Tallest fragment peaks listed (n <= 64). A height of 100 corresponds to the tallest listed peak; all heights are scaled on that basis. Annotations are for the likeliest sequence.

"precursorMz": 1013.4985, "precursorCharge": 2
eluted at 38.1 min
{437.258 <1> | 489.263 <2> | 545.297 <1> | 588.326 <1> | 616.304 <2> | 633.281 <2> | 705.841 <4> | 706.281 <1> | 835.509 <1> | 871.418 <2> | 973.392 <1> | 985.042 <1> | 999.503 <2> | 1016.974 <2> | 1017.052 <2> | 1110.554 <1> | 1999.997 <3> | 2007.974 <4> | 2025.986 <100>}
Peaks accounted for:
1110.55,y9
705.84,y11^2
616.30,b6
706.28,b12^2
Peptide candidates:
  VWTTGAHYC(+57.02)DYGILLTR [0.90]
Mods: carbamidomethylation on C9
Matched intensity: 6%
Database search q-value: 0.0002
Measured neutral mass: 2024.982 Da

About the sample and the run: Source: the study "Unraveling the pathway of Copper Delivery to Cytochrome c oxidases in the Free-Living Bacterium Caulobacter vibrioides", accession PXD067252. Origin (species): Caulobacter vibrioides NA1000. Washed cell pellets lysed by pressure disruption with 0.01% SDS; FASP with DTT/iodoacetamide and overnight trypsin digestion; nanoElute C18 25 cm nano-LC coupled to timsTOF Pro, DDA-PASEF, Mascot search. Proteolysis was carried out with trypsin. The experiment used timsTOF Pro as its mass spectrometer.